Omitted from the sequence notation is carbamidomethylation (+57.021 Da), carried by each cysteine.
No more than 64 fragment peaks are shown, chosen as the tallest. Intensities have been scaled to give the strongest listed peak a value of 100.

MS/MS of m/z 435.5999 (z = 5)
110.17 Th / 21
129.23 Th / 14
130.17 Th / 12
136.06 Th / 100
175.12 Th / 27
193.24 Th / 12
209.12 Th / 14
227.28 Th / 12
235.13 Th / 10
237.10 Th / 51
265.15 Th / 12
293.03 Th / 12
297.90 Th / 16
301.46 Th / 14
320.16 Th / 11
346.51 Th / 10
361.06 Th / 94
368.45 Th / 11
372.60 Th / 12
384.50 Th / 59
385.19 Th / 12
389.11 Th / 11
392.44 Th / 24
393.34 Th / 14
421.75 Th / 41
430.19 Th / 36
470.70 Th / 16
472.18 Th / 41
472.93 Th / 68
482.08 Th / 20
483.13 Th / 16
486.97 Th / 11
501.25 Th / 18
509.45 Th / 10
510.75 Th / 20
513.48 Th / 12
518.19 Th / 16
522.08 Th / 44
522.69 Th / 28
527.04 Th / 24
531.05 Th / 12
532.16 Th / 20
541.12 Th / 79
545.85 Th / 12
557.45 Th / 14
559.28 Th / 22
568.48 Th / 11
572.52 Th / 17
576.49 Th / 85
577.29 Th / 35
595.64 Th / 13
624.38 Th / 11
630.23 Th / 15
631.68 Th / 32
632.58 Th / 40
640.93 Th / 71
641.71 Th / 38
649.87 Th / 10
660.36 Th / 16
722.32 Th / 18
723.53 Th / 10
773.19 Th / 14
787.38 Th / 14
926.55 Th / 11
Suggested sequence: ASRGEETYEAHCTSTYRR
Est. probability: 0.99
Modifications: only the fixed ones
Chemical formula: C88H136N30O33S
Share of listed intensity explained: 32%
Neutral mass: 2172.963 Da
Peaks accounted for: {"110.17": "immonium H", "136.06": "immonium Y", "175.12": "y1", "384.50": "y9+++", "392.44": "y6++", "472.18": "y7++", "482.08": "y11+++", "501.25": "b5", "576.49": "y9++", "630.23": "b6", "640.93": "y10++", "722.32": "y11++", "773.19": "y12++"}

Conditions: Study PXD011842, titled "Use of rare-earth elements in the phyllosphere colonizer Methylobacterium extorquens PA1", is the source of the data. Sampled organism(s): Methylorubrum extorquens PA1. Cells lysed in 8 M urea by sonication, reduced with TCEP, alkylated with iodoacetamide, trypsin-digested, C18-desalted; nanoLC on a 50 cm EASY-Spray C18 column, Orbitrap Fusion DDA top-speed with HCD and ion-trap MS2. Experimental condition: strain: PA1; material: bacterial cells; setting: in planta (Arabidopsis thaliana phyllosphere). The sample was digested using trypsin. Fragmentation was carried out by HCD, with Orbitrap Fusion as the instrument. Fragment masses are of low resolution, good to about 0.5 m/z.